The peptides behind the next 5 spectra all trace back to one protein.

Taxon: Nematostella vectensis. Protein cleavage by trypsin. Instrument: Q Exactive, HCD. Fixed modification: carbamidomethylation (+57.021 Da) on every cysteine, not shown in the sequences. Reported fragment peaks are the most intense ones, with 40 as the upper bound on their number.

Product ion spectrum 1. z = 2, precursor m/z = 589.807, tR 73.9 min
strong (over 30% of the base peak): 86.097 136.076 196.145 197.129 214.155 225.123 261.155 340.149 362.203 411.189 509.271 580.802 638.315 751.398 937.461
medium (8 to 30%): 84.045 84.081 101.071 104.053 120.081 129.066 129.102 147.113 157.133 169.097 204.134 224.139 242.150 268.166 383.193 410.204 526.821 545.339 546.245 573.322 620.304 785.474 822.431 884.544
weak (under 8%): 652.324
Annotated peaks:
ion	m/z
y1	147.11
y2	204.13
y3	261.16
y4	362.20
y5	509.27
y6	638.32
y7	751.40
y8	822.43
y9	937.46
b2	242.15
y1-H2O	129.10
y6-H2O	620.30
b2-H2O	224.14
b2-NH3	225.12
b3-NH3	340.15
b4-H2O	410.20
b4-NH3	411.19
b6-H2O	652.32
a1	101.07
a2	214.16
p-H2O²⁺	580.80
immonium E-H2O	84.05
immonium K-NH3	84.08
immonium L/I	86.10
immonium F	120.08
Candidates:
  QIDAIEFTGGK | 99%

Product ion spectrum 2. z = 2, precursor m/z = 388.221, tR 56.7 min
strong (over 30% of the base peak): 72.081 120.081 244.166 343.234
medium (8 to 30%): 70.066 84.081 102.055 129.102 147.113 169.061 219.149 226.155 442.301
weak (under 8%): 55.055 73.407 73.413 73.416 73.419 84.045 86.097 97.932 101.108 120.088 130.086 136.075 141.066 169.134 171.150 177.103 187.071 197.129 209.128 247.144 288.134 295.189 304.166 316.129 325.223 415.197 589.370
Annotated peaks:
ion	m/z
y1	147.11
y2	244.17
y3	343.23
y4	442.30
y5	589.37
y5²⁺	295.19
b2	187.07
y1-H2O	129.10
y1-NH3	130.09
y2-H2O	226.16
y3-H2O	325.22
b2-H2O	169.06
b3-H2O	316.13
b4-H2O	415.20
a1	102.06
internal VP-CO	169.13
internal VP	197.13
internal FV-CO	219.15
internal FV	247.14
internal GFV	304.17
immonium P	70.07
immonium V	72.08
immonium E-H2O	84.05
immonium K-NH3	84.08
immonium K	101.11
immonium F	120.08
Candidates:
  EGFVVPK | 99%

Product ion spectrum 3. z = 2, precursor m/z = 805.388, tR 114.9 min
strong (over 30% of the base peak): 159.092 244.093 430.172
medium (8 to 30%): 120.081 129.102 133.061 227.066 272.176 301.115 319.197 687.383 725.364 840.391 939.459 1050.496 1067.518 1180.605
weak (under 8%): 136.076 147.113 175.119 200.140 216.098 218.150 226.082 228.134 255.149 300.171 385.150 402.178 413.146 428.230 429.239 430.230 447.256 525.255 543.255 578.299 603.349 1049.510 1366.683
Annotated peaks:
ion	m/z
y1	147.11
y2	218.15
y3	319.20
y4	447.26
y5	578.30
y6	725.36
y7	840.39
y8	939.46
y9	1067.52
y10	1180.61
y11	1366.68
b2	244.09
b3	430.17
b4	543.26
y1-H2O	129.10
y2-H2O	200.14
y4-NH3	430.23
y9-H2O	1049.51
y9-NH3	1050.50
b2-H2O	226.08
b2-NH3	227.07
b3-NH3	413.15
a2	216.10
a3	402.18
internal QV	228.13
internal WI-CO	272.18
internal WI	300.17
internal QWI	428.23
immonium F	120.08
immonium W	159.09
Candidates:
  DQWIQVDFMQTAK | 99%

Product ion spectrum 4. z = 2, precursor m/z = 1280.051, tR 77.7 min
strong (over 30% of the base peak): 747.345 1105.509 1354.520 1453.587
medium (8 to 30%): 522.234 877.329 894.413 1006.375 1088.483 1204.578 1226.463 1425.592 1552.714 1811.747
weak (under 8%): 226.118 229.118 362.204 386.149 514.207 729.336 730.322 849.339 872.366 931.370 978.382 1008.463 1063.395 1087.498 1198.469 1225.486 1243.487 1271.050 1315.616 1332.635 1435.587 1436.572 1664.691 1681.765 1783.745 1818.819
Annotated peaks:
ion	m/z
y3	362.20
y4	522.23
y6	747.35
y7	894.41
b2	229.12
b7	877.33
b8	1006.38
b9	1063.40
b10	1226.46
b11	1354.52
b12	1453.59
y6-H2O	729.34
y6-NH3	730.32
y9-H2O	1088.48
y11-H2O	1315.62
b12-H2O	1435.59
b12-NH3	1436.57
b20-NH3²⁺	1198.47
a7	849.34
a8	978.38
a12	1425.59
internal PQ	226.12
internal PQC	386.15
internal PQCQ	514.21
Candidates:
  VEMYGCHEGYQVPDFPQCQSK | 90%

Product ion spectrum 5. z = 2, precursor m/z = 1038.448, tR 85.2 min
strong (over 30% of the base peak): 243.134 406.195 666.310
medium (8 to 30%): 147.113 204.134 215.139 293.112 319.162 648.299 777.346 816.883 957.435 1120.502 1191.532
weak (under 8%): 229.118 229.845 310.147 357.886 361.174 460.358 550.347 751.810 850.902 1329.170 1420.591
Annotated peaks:
ion	m/z
y1	147.11
y2	204.13
y3	319.16
y6	666.31
y8	957.44
y9	1120.50
y10	1191.53
y12	1420.59
b2	243.13
b3	406.20
y6-H2O	648.30
y7-NH3	777.35
a2	215.14
internal EY	293.11
Candidates:
  LEYSYNDAYYQPYSDGK | 99%

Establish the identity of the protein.
Uncharacterized protein (NEMVEDRAFT_v1g247592, A7SV43).

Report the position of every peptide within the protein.
DQWIQVDFMQTAK (76-88), LEYSYNDAYYQPYSDGK (262-278), VEMYGCHEGYQVPDFPQCQSK (318-338), EGFVVPK (643-649), QIDAIEFTGGK (1202-1212).

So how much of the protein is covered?
Of the 1323 residues in the protein, the peptides cover 69, or 5%.